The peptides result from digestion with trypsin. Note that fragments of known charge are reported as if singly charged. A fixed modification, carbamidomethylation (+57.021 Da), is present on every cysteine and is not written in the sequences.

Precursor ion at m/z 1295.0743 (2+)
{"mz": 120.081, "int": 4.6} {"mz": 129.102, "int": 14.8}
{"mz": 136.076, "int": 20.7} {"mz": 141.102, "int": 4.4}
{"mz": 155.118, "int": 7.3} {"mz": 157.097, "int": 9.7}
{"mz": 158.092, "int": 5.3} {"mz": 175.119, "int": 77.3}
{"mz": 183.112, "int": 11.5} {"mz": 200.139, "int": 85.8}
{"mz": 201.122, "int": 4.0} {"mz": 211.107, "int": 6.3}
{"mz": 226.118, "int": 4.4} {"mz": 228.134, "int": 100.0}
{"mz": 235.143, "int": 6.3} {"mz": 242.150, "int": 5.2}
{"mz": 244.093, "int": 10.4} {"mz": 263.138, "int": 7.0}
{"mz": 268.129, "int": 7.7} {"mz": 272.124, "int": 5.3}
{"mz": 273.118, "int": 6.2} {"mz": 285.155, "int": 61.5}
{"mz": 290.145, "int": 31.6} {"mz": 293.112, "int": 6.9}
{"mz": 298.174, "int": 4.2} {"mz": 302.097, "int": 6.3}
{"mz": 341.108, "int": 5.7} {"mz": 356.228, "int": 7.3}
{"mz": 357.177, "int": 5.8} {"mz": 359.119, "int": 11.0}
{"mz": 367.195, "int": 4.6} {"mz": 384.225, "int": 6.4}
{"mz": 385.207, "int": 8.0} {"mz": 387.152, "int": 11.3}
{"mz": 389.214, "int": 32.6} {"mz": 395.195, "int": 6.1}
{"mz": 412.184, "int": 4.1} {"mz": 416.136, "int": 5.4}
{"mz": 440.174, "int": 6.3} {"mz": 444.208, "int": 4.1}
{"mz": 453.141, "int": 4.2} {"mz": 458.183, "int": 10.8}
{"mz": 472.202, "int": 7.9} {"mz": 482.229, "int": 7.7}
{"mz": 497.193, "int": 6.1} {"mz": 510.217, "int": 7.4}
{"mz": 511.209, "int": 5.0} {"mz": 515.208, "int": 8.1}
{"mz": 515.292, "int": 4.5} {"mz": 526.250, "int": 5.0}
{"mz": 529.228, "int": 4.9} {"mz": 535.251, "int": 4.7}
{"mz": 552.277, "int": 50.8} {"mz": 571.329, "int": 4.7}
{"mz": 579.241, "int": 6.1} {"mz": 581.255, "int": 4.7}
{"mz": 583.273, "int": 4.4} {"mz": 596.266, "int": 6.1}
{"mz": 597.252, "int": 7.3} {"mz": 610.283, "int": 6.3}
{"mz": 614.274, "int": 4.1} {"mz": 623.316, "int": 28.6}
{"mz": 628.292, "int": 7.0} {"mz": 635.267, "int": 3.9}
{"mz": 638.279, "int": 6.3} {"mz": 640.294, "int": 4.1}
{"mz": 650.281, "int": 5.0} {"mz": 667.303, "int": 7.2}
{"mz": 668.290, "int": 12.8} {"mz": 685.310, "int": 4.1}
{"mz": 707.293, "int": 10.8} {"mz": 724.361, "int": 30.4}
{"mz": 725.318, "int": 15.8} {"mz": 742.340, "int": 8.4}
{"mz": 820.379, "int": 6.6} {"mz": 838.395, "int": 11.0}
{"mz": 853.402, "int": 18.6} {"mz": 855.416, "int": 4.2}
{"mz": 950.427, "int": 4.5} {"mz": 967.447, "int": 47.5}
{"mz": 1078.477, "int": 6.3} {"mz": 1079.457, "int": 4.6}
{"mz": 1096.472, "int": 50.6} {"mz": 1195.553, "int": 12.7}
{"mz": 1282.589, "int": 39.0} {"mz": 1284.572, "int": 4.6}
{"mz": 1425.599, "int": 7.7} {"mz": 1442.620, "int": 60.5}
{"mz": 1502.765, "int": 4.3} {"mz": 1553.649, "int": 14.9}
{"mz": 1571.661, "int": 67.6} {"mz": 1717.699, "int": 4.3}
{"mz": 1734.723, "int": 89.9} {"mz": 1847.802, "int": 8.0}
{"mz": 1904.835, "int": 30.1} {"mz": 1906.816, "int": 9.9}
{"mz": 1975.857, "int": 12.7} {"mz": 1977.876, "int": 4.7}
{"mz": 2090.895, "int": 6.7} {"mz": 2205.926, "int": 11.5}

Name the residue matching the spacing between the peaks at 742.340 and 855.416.
gap=113.076; residue=leucine or isoleucine (L/I); residue mass=113.084

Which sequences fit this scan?
NIGVDDAGLYECSVENETAYVDR 99%

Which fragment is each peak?
* 129.102 = int(GV-CO)
* 136.076 = Y immonium
* 157.097 = int(GV)
* 158.092 = y1-NH3+
* 175.119 = y1+
* 200.139 = a2+
* 211.107 = b2-NH3+
* 228.134 = b2+
* 235.143 = int(YV-CO)
* 242.150 = int(AGL)
* 244.093 = int(EN)
* 263.138 = int(YV)
* 268.129 = b3-NH3+
* 272.124 = int(GVD)
* 273.118 = y2-NH3+
* 285.155 = b3+
* 290.145 = y2+
* 293.112 = int(YE)
* 302.097 = int(DDA)
* 356.228 = a4+
* 357.177 = int(DAGL)
* 359.119 = int(DDAG)
* 367.195 = b4-NH3+
* 384.225 = b4+
* 385.207 = int(IGVD)
* 387.152 = int(GVDD)
* 389.214 = y3+
* 453.141 = int(YEC)
* 472.202 = int(VENE)
* 482.229 = b5-NH3+
* 535.251 = y4-NH3+
* 552.277 = y4+
* 596.266 = b6-H2O+
* 597.252 = b6-NH3+
* 614.274 = b6+
* 623.316 = y5+
* 667.303 = b7-H2O+
* 668.290 = b7-NH3+
* 685.310 = b7+
* 724.361 = y6+
* 742.340 = b8+
* 838.395 = b9-NH3+
* 853.402 = y7+
* 855.416 = b9+
* 950.427 = y8-NH3+
* 967.447 = y8+
* 1078.477 = y9-H2O+
* 1079.457 = y9-NH3+
* 1195.553 = y10+
* 1282.589 = y11+
* 1425.599 = y12-NH3+
* 1442.620 = y12+
* 1553.649 = y13-H2O+
* 1571.661 = y13+
* 1717.699 = y14-NH3+
* 1734.723 = y14+
* 1847.802 = y15+
* 1904.835 = y16+
* 1975.857 = y17+
* 2090.895 = y18+
* 2205.926 = y19+